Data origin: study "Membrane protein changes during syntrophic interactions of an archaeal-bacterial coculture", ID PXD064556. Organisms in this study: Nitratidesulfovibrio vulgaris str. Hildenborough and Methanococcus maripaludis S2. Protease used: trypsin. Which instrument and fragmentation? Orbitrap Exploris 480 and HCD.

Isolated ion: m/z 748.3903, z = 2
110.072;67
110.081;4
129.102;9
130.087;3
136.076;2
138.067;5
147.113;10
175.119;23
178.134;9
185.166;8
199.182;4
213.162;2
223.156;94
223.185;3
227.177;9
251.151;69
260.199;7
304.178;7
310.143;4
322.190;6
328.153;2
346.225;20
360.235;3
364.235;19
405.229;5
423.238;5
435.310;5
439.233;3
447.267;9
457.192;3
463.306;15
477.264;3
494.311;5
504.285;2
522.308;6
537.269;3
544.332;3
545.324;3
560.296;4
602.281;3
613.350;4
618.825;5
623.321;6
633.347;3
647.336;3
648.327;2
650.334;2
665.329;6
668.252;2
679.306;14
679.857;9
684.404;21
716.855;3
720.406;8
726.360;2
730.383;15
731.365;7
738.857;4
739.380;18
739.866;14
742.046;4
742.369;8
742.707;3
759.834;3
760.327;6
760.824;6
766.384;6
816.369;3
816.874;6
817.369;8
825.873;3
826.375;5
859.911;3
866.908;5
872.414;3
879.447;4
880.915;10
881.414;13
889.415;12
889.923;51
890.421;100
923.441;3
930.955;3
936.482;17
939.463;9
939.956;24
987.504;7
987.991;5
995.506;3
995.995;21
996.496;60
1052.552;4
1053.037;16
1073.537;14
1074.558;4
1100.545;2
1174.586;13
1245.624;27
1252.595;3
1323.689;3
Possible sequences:
1. HLATHGLTPETYR - 0.99
Modifications: none; Formula: C66H102N20O20; Calculated monoisotopic mass: 1494.7579 Da; Intensity explained: 38%; Bond coverage: 10 of 12; From protein: Transcriptional regulator, putative (DVU_3084, Q726M2); Position in protein: 82-94; Organism: Nitratidesulfovibrio vulgaris; Precursor neutral mass: 1494.766 Da; Residues the ladder does not order: P9-E10, T11-Y12
Ions assigned:
mz,ion
175.119,y1+
439.233,y3+
665.329,y5+
766.384,y6+
879.447,y7+
936.482,y8+
1073.537,y9+
537.269,y9++
1174.586,y10+
1245.624,y11+
623.321,y11++
679.857,y12++
251.151,b2+
322.190,b3+
423.238,b4+
560.296,b5+
304.178,b3-H2O+
405.229,b4-H2O+
223.156,a2+
739.380,precursor-H2O++
739.866,precursor-NH3++
310.143,int(TPE-H2O)
328.153,int(TPE)
110.072,immonium H
136.076,immonium Y